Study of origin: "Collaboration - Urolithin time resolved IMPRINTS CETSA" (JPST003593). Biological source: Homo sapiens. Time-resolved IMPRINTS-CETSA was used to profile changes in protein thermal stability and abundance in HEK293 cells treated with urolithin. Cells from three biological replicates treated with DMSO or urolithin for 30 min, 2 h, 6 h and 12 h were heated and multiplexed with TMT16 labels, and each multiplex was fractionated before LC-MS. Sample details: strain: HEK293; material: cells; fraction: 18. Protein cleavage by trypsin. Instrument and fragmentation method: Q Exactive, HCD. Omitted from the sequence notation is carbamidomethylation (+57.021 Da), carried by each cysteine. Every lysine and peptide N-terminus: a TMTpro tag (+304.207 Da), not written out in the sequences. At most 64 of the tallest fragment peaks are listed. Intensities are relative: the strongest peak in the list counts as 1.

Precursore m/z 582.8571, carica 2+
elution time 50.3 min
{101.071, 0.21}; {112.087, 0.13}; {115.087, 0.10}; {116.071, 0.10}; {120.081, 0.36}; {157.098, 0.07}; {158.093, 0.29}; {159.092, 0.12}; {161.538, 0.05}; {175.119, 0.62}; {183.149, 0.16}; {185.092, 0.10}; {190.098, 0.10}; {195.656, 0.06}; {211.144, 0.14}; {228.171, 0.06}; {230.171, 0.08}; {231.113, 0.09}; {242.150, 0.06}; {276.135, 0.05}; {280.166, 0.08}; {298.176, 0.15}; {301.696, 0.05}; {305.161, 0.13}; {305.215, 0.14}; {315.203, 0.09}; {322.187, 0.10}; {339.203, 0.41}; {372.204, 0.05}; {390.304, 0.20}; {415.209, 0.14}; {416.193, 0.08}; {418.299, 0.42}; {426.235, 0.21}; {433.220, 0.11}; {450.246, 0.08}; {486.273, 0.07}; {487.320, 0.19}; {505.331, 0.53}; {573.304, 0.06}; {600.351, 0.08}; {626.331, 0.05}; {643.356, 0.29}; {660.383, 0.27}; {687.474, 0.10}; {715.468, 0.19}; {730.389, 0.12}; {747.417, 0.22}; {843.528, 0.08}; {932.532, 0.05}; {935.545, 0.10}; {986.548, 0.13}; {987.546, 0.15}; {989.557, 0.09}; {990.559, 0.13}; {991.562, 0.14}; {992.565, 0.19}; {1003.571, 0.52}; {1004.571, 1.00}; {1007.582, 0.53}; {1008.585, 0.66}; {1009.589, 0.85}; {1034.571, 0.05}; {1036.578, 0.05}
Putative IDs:
* ISPLQFR | 95%
Molecular formula: C48[13C]7H90N12[15N]2O13 | Explained intensity: 46% | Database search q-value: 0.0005 | Observed mass: 1163.700 Da
Fragment assignments:
{101.071, 0.21} (imm. Q); {112.087, 0.13} (imm. R-17); {115.087, 0.10} (unassigned); {116.071, 0.10} (unassigned); {120.081, 0.36} (imm. F); {157.098, 0.07} (unassigned); {158.093, 0.29} (y1-17); {159.092, 0.12} (unassigned); {161.538, 0.05} (unassigned); {175.119, 0.62} (y1); {183.149, 0.16} (unassigned); {185.092, 0.10} (unassigned); {190.098, 0.10} (unassigned); {195.656, 0.06} (unassigned); {211.144, 0.14} (unassigned); {228.171, 0.06} (unassigned); {230.171, 0.08} (unassigned); {231.113, 0.09} (unassigned); {242.150, 0.06} (unassigned); {276.135, 0.05} (unassigned); {280.166, 0.08} (internal SPL-18); {298.176, 0.15} (internal SPL); {301.696, 0.05} (unassigned); {305.161, 0.13} (y2-17); {305.215, 0.14} (cleaved tag); {315.203, 0.09} (unassigned); {322.187, 0.10} (y2); {339.203, 0.41} (internal PLQ); {372.204, 0.05} (unassigned); {390.304, 0.20} (a1); {415.209, 0.14} (unassigned); {416.193, 0.08} (unassigned); {418.299, 0.42} (b1); {426.235, 0.21} (internal SPLQ); {433.220, 0.11} (y3-17); {450.246, 0.08} (y3); {486.273, 0.07} (internal PLQF); {487.320, 0.19} (b2-18); {505.331, 0.53} (b2); {573.304, 0.06} (unassigned); {600.351, 0.08} (unassigned); {626.331, 0.05} (unassigned); {643.356, 0.29} (y5-17); {660.383, 0.27} (y5); {687.474, 0.10} (a4); {715.468, 0.19} (b4); {730.389, 0.12} (y6-17); {747.417, 0.22} (y6); {843.528, 0.08} (b5); {932.532, 0.05} (unassigned); {935.545, 0.10} (unassigned); {986.548, 0.13} (unassigned); {987.546, 0.15} (unassigned); {989.557, 0.09} (unassigned); {990.559, 0.13} (unassigned); {991.562, 0.14} (unassigned); {992.565, 0.19} (unassigned); {1003.571, 0.52} (unassigned); {1004.571, 1.00} (unassigned); {1007.582, 0.53} (unassigned); {1008.585, 0.66} (unassigned); {1009.589, 0.85} (unassigned); {1034.571, 0.05} (unassigned); {1036.578, 0.05} (unassigned)